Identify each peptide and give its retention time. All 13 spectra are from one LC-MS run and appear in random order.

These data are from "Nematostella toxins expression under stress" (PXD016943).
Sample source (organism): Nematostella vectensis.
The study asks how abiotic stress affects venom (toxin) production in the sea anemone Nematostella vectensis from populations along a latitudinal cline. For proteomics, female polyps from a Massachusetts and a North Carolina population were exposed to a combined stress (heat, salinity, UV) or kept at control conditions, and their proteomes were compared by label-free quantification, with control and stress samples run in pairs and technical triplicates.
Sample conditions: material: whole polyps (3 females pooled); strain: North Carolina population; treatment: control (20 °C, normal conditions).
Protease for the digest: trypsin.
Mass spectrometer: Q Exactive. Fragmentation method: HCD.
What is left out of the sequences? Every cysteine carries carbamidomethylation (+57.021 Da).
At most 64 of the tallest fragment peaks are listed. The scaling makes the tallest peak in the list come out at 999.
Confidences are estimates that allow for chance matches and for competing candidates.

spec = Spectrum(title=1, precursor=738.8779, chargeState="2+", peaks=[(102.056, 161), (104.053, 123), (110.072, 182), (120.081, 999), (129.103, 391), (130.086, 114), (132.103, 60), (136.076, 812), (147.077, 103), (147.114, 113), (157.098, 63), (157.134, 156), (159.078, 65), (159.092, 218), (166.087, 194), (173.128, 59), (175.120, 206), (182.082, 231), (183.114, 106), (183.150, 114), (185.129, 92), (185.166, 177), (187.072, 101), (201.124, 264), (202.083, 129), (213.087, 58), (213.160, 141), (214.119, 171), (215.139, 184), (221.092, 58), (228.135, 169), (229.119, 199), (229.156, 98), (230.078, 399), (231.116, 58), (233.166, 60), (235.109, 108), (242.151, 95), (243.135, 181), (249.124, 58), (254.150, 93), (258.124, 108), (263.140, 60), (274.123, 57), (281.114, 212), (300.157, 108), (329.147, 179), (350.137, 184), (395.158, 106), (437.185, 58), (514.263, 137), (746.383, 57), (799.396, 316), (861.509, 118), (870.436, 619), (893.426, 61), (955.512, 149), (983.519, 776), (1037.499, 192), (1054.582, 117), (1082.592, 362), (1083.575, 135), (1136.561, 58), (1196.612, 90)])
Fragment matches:
- 166.087: y1 +F
- 281.114: y2 +D
- 395.158: y3 +N
- 514.263: b4
- 799.396: b7 +LGD
- 870.436: b8 +A
- 983.519: b9 +I
- 1082.592: b10 +V
- 300.157: int. DAI
- 329.147: int. VND
- 102.056: imm E
- 120.081: imm F
Rank 1: RLEDLGDAIVNDF (near certain, 99%)
RT (min): 123.2

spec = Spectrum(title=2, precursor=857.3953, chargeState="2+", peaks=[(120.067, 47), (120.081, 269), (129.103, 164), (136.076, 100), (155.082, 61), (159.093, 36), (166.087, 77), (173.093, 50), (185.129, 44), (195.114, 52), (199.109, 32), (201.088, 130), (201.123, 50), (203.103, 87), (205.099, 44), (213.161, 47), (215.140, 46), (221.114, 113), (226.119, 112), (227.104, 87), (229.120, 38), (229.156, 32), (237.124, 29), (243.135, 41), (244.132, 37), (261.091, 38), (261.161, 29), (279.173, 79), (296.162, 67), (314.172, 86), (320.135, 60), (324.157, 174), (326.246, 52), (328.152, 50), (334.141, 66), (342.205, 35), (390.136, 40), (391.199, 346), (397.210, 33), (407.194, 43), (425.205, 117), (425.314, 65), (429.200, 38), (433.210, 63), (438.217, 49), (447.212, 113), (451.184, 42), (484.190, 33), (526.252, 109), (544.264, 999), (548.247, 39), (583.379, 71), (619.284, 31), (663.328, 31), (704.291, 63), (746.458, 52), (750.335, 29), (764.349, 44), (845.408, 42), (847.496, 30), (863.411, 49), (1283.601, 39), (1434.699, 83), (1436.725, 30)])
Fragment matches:
- 120.067: y1 +T
- 221.114: y2 +T
- 447.212: y4 +PE
- 544.264: y5 +P
- 704.291: y6 +C
- 201.088: b2 +EA
- 314.172: b3 +I
- 764.349: b7
- 863.411: b8 +V
- 203.103: y2-H2O
- 429.200: y4-H2O
- 526.252: y5-H2O
- 296.162: b3-H2O
- 845.408: b8-H2O
- 173.093: a2
- 185.129: int. AI
- 195.114: int. PP
- 199.109: int. PE-CO
- 227.104: int. PE
- 261.161: int. IF
- 324.157: int. PPE
- 328.152: int. PET
- 425.205: int. PPET
- 451.184: int. FTSD
- 484.190: int. CPPE
- 120.081: imm F
Rank 1: EAIFTSDVFCPPETT (near certain, 99%)
RT (min): 125.4

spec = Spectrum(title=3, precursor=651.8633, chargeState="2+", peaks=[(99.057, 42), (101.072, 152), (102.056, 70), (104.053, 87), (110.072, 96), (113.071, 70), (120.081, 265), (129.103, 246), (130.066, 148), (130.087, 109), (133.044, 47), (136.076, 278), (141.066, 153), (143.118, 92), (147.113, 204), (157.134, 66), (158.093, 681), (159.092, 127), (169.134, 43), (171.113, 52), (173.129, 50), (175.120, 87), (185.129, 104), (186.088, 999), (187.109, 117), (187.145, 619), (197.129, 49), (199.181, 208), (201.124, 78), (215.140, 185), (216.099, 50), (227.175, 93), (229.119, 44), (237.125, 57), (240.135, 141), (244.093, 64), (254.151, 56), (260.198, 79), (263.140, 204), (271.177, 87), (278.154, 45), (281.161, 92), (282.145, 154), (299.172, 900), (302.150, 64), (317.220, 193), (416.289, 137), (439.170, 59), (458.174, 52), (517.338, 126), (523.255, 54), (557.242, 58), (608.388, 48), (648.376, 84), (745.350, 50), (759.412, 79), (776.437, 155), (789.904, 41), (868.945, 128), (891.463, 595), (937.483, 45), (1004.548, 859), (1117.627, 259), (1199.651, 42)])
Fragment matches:
- 147.113: y1 +K
- 260.198: y2 +L
- 317.220: y3 +G
- 416.289: y4 +V
- 517.338: y5 +T
- 648.376: y6 +M
- 776.437: y7 +Q
- 891.463: y8 +D
- 1004.548: y9 +I
- 1117.627: y10 +I
- 186.088: b2 +NA
- 299.172: b3 +I
- 129.103: y1-H2O
- 130.087: y1-NH3
- 759.412: y7-NH3
- 281.161: b3-H2O
- 282.145: b3-NH3
- 158.093: a2
- 271.177: a3
- 143.118: int. GL-CO
- 157.134: int. AI-CO
- 171.113: int. GL
- 173.129: int. TV-CO
- 185.129: int. AI
- 199.181: int. II-CO
- 201.124: int. TV
- 216.099: int. DQ-CO
- 227.175: int. II
- 229.119: int. ID
- 244.093: int. DQ
- 101.072: imm Q
- 104.053: imm M
Rank 1: NAIIDQMTVGLK (near certain, 99%)
RT (min): 100.2

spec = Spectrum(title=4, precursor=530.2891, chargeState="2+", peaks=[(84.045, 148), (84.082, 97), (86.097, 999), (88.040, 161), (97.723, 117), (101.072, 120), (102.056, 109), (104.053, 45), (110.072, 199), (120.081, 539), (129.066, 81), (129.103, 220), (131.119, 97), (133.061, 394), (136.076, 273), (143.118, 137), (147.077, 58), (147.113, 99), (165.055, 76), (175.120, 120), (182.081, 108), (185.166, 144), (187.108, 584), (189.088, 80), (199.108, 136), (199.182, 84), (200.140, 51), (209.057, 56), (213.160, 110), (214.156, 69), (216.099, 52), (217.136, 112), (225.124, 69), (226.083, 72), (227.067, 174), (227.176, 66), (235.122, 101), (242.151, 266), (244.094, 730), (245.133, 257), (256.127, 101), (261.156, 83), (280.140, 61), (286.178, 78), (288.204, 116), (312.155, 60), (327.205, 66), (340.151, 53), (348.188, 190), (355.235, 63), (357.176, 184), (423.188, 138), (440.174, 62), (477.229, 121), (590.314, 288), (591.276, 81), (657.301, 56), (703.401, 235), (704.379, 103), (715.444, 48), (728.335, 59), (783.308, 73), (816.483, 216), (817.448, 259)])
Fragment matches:
- 147.113: y1 +K
- 261.156: y2 +N
- 348.188: y3 +S
- 477.229: y4 +E
- 590.314: y5 +L
- 703.401: y6 +L
- 816.483: y7 +L
- 244.094: b2 +DQ
- 357.176: b3 +L
- 129.103: y1-H2O
- 226.083: b2-H2O
- 227.067: b2-NH3
- 340.151: b3-NH3
- 88.040: a1
- 216.099: a2
- 355.235: int. QLL
- 84.045: imm E-H2O
- 84.082: imm K-NH3
- 86.097: imm L/I
- 101.072: imm Q
- 102.056: imm E
Rank 1: DQLLLESNK (near certain, 99%)
RT (min): 62.4

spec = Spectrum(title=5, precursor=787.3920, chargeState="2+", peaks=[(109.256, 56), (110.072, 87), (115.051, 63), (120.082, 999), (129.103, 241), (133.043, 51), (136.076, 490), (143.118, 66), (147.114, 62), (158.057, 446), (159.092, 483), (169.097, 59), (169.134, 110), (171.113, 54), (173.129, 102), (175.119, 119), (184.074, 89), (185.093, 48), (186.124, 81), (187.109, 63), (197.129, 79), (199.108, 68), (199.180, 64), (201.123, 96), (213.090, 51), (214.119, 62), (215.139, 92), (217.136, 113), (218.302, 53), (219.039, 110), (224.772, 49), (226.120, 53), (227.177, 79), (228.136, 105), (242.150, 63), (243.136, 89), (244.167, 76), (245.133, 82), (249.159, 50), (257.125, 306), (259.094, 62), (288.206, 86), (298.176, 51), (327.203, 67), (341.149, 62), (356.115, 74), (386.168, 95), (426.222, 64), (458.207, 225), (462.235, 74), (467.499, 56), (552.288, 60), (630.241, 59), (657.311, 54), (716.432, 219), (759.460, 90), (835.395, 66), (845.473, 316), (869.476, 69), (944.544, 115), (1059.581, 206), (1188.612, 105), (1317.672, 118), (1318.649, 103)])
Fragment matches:
- 175.119: y1 +R
- 288.206: y2 +L
- 716.432: y6
- 845.473: y7 +E
- 944.544: y8 +V
- 1059.581: y9 +D
- 1188.612: y10 +E
- 1317.672: y11 +E
- 158.057: b1 +(+43.01)-N
- 257.125: b2 +V
- 386.168: b3 +E
- 630.241: b5 +ED
Rank 1: (+43.01)-NVEEDVESLDILR (very likely, 90%)
RT (min): 139.6

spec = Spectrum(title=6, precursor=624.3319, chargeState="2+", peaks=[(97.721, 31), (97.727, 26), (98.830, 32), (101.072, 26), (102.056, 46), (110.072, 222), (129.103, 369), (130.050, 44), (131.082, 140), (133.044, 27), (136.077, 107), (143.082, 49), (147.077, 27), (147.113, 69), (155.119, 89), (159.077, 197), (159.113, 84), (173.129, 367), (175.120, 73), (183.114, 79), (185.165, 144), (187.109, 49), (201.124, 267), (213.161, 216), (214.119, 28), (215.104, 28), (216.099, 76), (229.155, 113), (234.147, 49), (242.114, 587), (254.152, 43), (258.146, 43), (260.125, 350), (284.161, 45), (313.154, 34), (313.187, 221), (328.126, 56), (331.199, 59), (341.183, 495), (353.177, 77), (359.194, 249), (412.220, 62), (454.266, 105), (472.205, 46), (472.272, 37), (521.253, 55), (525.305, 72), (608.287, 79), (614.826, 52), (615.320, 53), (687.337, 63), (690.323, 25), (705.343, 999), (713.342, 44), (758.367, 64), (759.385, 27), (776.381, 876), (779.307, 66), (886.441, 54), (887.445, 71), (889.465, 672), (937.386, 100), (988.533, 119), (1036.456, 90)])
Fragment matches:
- 147.113: y1 +K
- 234.147: y2 +S
- 521.253: y5 +GTE
- 608.287: y6 +S
- 705.343: y7 +P
- 353.177: y7(2+)
- 776.381: y8 +A
- 889.465: y9 +I
- 988.533: y10 +V
- 159.077: b2 +SA
- 260.125: b3 +T
- 359.194: b4 +V
- 129.103: y1-H2O
- 687.337: y7-H2O
- 758.367: y8-H2O
- 242.114: b3-H2O
- 341.183: b4-H2O
- 454.266: b5-H2O
- 525.305: b6-H2O
- 131.082: a2
- 331.199: a4
- 615.320: p-H2O(2+)
- 173.129: int. TV-CO
- 183.114: int. TV-H2O
- 185.165: int. VI-CO
- 201.124: int. TV
- 213.161: int. VI
- 313.154: int. APSG
- 472.205: int. PSGTE
- 102.056: imm E
Rank 1: SATVIAPSGTESK (near certain, 99%)
RT (min): 39.8

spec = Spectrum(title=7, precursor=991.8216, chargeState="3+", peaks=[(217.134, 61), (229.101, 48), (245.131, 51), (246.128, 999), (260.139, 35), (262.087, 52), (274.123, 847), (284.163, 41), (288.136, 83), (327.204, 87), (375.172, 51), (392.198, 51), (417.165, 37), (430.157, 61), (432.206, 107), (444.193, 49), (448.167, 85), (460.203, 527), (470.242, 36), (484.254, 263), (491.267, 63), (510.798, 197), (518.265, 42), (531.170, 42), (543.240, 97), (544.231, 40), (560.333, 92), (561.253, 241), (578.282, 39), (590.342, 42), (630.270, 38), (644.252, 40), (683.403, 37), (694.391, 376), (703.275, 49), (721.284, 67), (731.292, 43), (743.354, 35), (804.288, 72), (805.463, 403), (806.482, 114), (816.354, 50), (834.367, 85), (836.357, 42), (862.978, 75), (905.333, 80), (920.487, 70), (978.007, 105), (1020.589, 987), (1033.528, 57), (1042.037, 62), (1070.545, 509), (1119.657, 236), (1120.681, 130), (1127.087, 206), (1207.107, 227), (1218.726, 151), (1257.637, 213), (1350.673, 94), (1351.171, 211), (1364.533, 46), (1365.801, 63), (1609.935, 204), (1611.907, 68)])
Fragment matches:
- 484.254: y4
- 694.391: y6 +PL
- 1020.589: y9 +PTK
- 510.798: y9(2+)
- 1119.657: y10 +V
- 560.333: y10(2+)
- 1218.726: y11 +V
- 1365.801: y12 +F
- 683.403: y12(2+)
- 805.463: y14(2+) +PF
- 862.978: y15(2+) +D
- 920.487: y16(2+) +D
- 978.007: y17(2+) +D
- 1042.037: y18(2+) +Q
- 1070.545: y19(2+) +G
- 1127.087: y20(2+) +L
- 1207.107: y21(2+) +C
- 1257.637: y22(2+) +T
- 1350.673: y23(2+) +W
- 274.123: b2 +CL
- 460.203: b3 +W
- 561.253: b4 +T
- 721.284: b5 +C
- 834.367: b6 +L
- 1364.533: b11
- 1033.528: y18-NH3(2+)
- 543.240: b4-H2O
- 703.275: b5-H2O
- 816.354: b6-H2O
- 246.128: a2
- 432.206: a3
- 217.134: int. PF-CO
- 245.131: int. PF
- 260.139: int. WT-CO
- 262.087: int. TC
- 288.136: int. WT
- 327.204: int. PTK
- 375.172: int. TCL
- 392.198: int. PFF
- 430.157: int. WTC-H2O
- 448.167: int. WTC
- 491.267: int. PFFV
- 1351.171: y23(2+) M+1
Rank 1: CLWTCLGQDDDPFFVVPTKPLPPDR (near certain, 99%)
RT (min): 127.9

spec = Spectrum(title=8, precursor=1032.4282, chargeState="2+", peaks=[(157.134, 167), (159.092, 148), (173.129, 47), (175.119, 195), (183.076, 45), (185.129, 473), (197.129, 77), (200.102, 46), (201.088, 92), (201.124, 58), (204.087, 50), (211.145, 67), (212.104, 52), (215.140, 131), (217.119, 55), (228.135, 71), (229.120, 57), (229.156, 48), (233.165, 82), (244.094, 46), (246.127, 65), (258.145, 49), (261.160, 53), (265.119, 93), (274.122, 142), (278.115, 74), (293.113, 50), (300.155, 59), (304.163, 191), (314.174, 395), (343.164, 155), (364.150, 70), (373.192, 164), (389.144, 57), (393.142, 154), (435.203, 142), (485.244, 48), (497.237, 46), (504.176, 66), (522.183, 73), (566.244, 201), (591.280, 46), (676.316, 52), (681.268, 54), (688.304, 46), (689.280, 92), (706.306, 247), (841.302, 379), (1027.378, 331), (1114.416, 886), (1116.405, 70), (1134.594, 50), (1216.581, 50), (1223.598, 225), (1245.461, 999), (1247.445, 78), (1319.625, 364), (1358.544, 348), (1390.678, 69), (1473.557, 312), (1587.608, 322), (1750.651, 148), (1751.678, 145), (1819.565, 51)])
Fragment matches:
- 175.119: y1 +R
- 304.163: y2 +E
- 435.203: y3 +M
- 566.244: y4 +M
- 681.268: y5 +D
- 841.302: y6 +C
- 1027.378: y7 +W
- 1114.416: y8 +S
- 1245.461: y9 +M
- 1358.544: y10 +I
- 1473.557: y11 +D
- 1587.608: y12 +N
- 185.129: b2 +IA
- 314.174: b3 +E
- 591.280: b5 +YN
- 706.306: b6 +D
- 688.304: b6-H2O
- 689.280: b6-NH3
- 157.134: a2
- 183.076: int. AE-H2O
- 201.088: int. AE
- 201.124: int. DI-CO
- 229.120: int. DI
- 265.119: int. EY-CO
- 278.115: int. YN
- 293.113: int. EY
- 343.164: int. NDI
- 364.150: int. AEY
- 393.142: int. YND
- 522.183: int. EYND
- 159.092: imm W
Rank 1: IAEYNDIMSWCDMMER (near certain, 99%)
RT (min): 125.9

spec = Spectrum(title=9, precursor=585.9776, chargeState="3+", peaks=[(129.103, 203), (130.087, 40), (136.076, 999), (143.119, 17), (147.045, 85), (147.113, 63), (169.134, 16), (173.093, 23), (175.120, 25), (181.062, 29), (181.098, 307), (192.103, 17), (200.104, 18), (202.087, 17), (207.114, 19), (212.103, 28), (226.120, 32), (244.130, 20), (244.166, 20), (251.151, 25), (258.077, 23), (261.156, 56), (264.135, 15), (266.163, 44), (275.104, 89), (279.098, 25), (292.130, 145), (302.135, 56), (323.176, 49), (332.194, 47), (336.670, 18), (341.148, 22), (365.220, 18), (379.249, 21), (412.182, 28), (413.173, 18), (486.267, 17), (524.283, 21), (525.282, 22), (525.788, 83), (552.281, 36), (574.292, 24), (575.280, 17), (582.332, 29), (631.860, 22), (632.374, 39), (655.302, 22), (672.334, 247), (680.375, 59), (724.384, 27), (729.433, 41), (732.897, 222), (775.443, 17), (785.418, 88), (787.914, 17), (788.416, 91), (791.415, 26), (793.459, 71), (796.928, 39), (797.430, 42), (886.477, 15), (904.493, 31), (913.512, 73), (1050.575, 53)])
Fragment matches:
- 147.113: y1 +K
- 261.156: y2 +N
- 332.194: y3 +A
- 575.280: y5 +NE
- 672.334: y6 +P
- 336.670: y6(2+)
- 785.418: y7 +I
- 913.512: y8 +K
- 1050.575: y9 +H
- 525.788: y9(2+)
- 582.332: y10(2+) +I
- 631.860: y11(2+) +V
- 732.897: y13(2+) +SD
- 796.928: y14(2+) +Q
- 292.130: b2 +YQ
- 129.103: y1-H2O
- 130.087: y1-NH3
- 244.130: y2-NH3
- 655.302: y6-NH3
- 680.375: y12-H2O(2+)
- 724.384: y13-NH3(2+)
- 787.914: y14-H2O(2+)
- 788.416: y14-NH3(2+)
- 275.104: b2-NH3
- 264.135: a2
- 212.103: int. PN
- 251.151: int. IH
- 266.163: int. HK
- 302.135: int. SDV
- 341.148: int. PNE
- 379.249: int. IHK
- 412.182: int. PNEA
- 136.076: imm Y
- 797.430: y14(2+) M+1
Rank 1: YQSDVIHKIPNEANK (near certain, 99%)
RT (min): 42.5

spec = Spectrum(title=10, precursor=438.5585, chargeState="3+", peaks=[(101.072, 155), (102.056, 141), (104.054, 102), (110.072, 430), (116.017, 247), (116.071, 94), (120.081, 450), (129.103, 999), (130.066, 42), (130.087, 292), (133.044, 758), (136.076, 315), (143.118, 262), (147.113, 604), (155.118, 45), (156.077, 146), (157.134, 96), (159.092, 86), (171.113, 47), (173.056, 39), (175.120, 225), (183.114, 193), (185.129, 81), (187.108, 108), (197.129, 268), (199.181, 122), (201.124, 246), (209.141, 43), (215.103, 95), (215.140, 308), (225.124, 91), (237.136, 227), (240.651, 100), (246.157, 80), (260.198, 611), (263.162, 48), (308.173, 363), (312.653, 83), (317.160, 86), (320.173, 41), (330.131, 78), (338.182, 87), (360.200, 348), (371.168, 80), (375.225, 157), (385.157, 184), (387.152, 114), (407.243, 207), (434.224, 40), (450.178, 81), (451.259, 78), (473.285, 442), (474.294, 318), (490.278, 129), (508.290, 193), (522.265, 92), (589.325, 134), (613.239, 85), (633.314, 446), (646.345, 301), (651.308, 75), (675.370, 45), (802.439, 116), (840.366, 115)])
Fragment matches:
- 147.113: y1 +K
- 260.198: y2 +I
- 375.225: y3 +D
- 474.294: y4 +V
- 589.325: y5 +D
- 646.345: y6 +G
- 171.113: b2 +AV
- 308.173: b3 +H
- 407.243: b4 +V
- 508.290: b5 +T
- 840.366: b8 +CGD
- 129.103: y1-H2O
- 130.087: y1-NH3
- 490.278: b5-H2O
- 143.118: a2
- 320.173: int. HVT-H2O
- 330.131: int. DVD
- 338.182: int. HVT
- 387.152: int. GDVD
- 110.072: imm H
- 133.044: imm C(cam)
Rank 1: AVHVTCGDVDIK (near certain, 99%)
RT (min): 43.9

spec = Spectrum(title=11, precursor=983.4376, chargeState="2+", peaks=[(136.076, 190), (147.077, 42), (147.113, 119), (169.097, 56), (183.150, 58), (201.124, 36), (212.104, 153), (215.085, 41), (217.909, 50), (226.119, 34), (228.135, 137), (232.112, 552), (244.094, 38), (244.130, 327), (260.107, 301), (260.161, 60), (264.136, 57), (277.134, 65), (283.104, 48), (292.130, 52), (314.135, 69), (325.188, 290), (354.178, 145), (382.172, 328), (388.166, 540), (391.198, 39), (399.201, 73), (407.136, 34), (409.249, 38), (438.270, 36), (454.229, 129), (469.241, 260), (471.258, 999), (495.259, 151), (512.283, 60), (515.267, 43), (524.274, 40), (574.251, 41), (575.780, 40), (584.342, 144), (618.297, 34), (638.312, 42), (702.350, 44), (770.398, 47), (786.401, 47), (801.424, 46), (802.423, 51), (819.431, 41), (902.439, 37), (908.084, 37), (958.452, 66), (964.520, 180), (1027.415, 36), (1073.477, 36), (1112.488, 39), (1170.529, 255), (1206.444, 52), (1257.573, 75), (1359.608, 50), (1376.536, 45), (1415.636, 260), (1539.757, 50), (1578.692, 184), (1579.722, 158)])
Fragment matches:
- 147.113: y1 +K
- 409.249: y3 +YV
- 524.274: y4 +D
- 786.401: y6 +YV
- 958.452: y8 +GD
- 1073.477: y9 +D
- 1170.529: y10 +P
- 1257.573: y11 +S
- 1415.636: y13 +GT
- 1578.692: y14 +Y
- 260.107: b2 +CV
- 388.166: b3 +Q
- 232.112: a2
- 391.198: int. VQY
- 136.076: imm Y
Rank 1: CVQYGTSPDGDYVDYVK (near certain, 99%)
RT (min): 87.0

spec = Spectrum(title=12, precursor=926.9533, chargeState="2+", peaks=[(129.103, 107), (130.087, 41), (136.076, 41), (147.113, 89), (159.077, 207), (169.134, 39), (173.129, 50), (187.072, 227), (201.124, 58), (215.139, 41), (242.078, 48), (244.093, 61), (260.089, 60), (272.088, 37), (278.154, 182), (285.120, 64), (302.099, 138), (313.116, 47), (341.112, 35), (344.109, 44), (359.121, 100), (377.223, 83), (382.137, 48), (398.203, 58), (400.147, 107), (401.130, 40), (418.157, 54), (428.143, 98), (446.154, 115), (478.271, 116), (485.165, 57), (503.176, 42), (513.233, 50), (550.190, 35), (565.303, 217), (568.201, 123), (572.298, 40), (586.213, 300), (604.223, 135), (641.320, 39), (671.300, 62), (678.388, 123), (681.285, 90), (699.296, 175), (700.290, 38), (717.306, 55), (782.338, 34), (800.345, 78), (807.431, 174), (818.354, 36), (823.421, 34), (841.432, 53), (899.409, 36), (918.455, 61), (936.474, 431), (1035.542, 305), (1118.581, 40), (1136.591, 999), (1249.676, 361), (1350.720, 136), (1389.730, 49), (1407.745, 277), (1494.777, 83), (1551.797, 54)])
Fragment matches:
- 147.113: y1 +K
- 278.154: y2 +M
- 377.223: y3 +V
- 478.271: y4 +T
- 565.303: y5 +S
- 678.388: y6 +L
- 807.431: y7 +E
- 936.474: y8 +E
- 1035.542: y9 +V
- 1136.591: y10 +T
- 1249.676: y11 +I
- 1350.720: y12 +T
- 1407.745: y13 +G
- 1494.777: y14 +S
- 1551.797: y15 +G
- 187.072: b2 +DA
- 302.099: b3 +D
- 359.121: b4 +G
- 446.154: b5 +S
- 503.176: b6 +G
- 604.223: b7 +T
- 717.306: b8 +I
- 818.354: b9 +T
- 129.103: y1-H2O
- 130.087: y1-NH3
- 918.455: y8-H2O
- 1118.581: y10-H2O
- 1389.730: y13-H2O
- 341.112: b4-H2O
- 428.143: b5-H2O
- 485.165: b6-H2O
- 586.213: b7-H2O
- 699.296: b8-H2O
- 800.345: b9-H2O
- 899.409: b10-H2O
- 159.077: a2
- 418.157: a5
- 173.129: int. TV-CO
- 201.124: int. TV
- 215.139: int. TI
- 242.078: int. DGS-H2O
- 244.093: int. ADG
- 260.089: int. DGS
Rank 1: DADGSGTITVEELSTVMK (near certain, 99%)
RT (min): 117.5

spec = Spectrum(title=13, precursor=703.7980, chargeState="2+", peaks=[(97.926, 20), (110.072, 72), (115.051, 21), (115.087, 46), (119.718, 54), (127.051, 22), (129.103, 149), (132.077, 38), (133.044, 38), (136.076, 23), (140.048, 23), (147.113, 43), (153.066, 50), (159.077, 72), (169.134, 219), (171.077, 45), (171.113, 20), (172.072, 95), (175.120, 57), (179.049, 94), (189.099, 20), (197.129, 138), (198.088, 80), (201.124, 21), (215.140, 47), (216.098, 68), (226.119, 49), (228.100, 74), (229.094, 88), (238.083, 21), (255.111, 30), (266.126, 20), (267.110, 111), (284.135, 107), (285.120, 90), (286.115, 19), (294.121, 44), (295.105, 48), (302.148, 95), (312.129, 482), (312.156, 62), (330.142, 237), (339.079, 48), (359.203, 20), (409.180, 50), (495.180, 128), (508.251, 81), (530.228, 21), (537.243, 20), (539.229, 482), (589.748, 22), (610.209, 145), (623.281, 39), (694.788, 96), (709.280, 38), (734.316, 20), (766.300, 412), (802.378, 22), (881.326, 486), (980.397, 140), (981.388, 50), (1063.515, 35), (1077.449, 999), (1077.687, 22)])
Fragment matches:
- 179.049: y1 +C
- 339.079: y2 +C
- 495.180: y3 +R
- 610.209: y4 +D
- 709.280: y5 +V
- 766.300: y6 +G
- 881.326: y7 +D
- 980.397: y8 +V
- 1077.449: y9 +P
- 539.229: y9(2+)
- 589.748: y10(2+) +T
- 115.051: b2 +GG
- 172.072: b3 +G
- 229.094: b4 +G
- 330.142: b5 +T
- 530.228: y9-H2O(2+)
- 312.129: b5-H2O
- 409.180: b6-H2O
- 508.251: b7-H2O
- 623.281: b8-H2O
- 302.148: a5
- 694.788: p-H2O(2+)
- 159.077: int. GT
- 169.134: int. PV-CO
- 197.129: int. PV
- 198.088: int. GGT-H2O
- 216.098: int. GGT
- 312.156: int. PVD
- 133.044: imm C(cam)
Rank 1: GGGGTPVDGVDRCC (near certain, 99%)
RT (min): 42.5